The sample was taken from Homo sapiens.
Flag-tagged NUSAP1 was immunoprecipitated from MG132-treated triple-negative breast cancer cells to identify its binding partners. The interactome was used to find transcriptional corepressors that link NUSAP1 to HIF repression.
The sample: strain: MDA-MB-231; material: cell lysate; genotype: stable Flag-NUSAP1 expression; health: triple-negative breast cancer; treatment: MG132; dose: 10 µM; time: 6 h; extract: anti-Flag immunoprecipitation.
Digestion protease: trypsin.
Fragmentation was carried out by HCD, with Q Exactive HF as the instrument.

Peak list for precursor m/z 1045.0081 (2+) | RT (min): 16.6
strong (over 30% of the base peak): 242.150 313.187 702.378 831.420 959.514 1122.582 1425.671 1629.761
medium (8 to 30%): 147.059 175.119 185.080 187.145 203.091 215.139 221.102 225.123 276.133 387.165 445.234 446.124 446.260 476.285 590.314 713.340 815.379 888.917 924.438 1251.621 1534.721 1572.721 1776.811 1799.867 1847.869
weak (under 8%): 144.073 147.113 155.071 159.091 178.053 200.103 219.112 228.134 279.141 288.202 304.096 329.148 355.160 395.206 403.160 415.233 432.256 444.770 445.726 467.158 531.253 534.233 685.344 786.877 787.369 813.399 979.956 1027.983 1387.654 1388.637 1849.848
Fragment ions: y1 +R 175.119 | y2 +L 288.202 | y4 +ST 476.285 | y6 +PE 702.378 | y7 +E 831.420 | y8 +K 959.514 | y9 +Y 1122.582 | y10 +E 1251.621 | y11 +C[Propionamide] 1425.671 | y11^2+ 713.340 | y12 +F 1572.721 | y12^2+ 786.877 | y13 +G 1629.761 | y13^2+ 815.379 | y14 +F 1776.811 | y14^2+ 888.917 | y15 +A 1847.869 | y15^2+ 924.438 | b2 +LQ 242.150 | b3 +A 313.187 | b11 1387.654 | y6-17 685.344 | y7-18 813.399 | y16-17^2+ 979.956 | b2-17 225.123 | internal TL-28 187.145 | internal QA 200.103 | internal TL 215.139 | internal AF 219.112 | internal AFG 276.133 | internal C[Propionamide]E 304.096 | internal C[Propionamide]EY 467.158
Call: LQAFGFC[Propionamide]EYKEPESTLR 90%
Elemental formula: C94H141N23O29S
Matched intensity: 72%
Bonds covered: 13 of 16
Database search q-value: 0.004
Taxon: Homo sapiens
Neutral mass: 2088.002 Da
Order not fixed by the main ion series: L1-Q2, P12-E13, S14-T15